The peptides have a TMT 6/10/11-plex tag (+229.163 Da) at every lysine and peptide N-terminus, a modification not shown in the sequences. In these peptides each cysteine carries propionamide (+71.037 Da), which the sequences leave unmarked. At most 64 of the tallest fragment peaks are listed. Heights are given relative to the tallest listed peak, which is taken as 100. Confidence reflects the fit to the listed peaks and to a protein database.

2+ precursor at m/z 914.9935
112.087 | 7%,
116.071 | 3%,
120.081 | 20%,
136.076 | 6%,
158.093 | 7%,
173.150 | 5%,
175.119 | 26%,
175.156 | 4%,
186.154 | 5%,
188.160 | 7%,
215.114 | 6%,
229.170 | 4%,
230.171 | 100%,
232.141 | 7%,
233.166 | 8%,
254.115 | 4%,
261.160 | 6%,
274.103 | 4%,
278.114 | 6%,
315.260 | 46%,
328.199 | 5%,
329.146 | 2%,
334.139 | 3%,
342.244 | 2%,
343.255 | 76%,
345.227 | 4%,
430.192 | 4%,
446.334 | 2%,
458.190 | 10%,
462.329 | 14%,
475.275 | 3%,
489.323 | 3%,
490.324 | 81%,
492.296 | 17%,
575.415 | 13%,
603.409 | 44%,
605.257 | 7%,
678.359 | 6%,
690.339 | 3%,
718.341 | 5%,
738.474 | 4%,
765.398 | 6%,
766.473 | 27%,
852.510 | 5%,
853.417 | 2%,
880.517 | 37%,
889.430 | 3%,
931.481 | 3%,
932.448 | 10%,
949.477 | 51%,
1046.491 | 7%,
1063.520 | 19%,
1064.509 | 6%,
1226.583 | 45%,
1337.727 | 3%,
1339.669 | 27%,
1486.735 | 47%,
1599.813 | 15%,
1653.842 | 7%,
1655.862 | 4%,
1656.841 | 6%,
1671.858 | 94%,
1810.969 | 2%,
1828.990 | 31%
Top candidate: LFIYNPSSGEFLGR (prob. 99%)
Mods: only the fixed ones
Mass error: +0.1 ppm
Backbone bonds with an ion: 11 of 13
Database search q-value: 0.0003
Measured neutral mass: 1827.972 Da
Ion assignments:
175.12 → y1
232.14 → y2
345.23 → y3
492.30 → y4
678.36 → y6
765.40 → y7
949.48 → y9
1063.52 → y10
1226.58 → y11
1339.67 → y12
1486.74 → y13
343.26 → b1
490.32 → b2
603.41 → b3
766.47 → b4
880.52 → b5
158.09 → y1-NH3
215.11 → y2-NH3
328.20 → y3-NH3
932.45 → y9-NH3
1046.49 → y10-NH3
315.26 → a1
462.33 → a2
575.42 → a3
738.47 → a4
1828.99 → precursor
233.17 → FI-CO internal
261.16 → FI internal
274.10 → SGE internal
278.11 → YN internal
329.15 → PSSG internal
334.14 → GEF internal
458.19 → PSSGE internal
605.26 → PSSGEF internal
112.09 → imm. R-NH3
120.08 → imm. F
136.08 → imm. Y
230.17 → intact tag

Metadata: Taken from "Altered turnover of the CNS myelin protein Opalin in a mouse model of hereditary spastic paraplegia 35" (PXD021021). Sample: Mus musculus. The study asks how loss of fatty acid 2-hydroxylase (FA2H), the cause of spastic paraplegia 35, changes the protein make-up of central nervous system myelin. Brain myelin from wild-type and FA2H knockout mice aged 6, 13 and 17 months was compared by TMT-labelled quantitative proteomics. Recorded for this sample: material: brain myelin; mixed conditions: wild type and FA2H knockout at 6, 13 and 17 months. Digested with trypsin. For these measurements the instrument was LTQ Orbitrap Velos. Where isotope peaks gave a fragment's charge, it was converted to its singly charged m/z.